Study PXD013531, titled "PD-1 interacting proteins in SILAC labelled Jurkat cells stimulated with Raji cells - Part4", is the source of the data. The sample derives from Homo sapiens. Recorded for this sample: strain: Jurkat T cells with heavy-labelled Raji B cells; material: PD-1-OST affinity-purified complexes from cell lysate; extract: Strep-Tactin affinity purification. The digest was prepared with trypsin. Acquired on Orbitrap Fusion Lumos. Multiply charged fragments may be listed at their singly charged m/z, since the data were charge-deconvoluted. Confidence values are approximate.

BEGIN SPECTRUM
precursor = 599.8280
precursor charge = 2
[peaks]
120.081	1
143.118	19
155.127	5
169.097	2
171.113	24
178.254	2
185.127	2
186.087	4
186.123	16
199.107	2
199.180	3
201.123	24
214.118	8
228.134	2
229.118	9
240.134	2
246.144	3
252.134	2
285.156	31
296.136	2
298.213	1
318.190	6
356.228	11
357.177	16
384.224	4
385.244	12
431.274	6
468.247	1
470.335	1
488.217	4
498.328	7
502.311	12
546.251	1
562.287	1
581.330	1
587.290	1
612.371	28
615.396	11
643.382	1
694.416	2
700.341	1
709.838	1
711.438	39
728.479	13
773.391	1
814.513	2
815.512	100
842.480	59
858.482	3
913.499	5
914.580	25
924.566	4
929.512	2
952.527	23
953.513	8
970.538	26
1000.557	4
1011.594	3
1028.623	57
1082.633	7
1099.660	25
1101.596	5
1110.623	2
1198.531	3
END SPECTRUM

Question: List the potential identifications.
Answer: {"DLQMVNISLR(+10)": "very high"}

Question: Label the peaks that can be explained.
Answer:
185.13	y1
298.21	y2
385.24	y3
498.33	y4
612.37	y5
711.44	y6
842.48	y7
970.54	y8
229.12	b2
357.18	b3
488.22	b4
587.29	b5
694.42	y6-NH3
952.53	y8-H2O
953.51	y8-NH3
201.12	a2

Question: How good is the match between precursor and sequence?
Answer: Referenced to the computed m/z of 599.8280, the error is -0.1 ppm.

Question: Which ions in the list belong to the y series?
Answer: y1, y2, y3, y4, y5, y6, y7 and y8.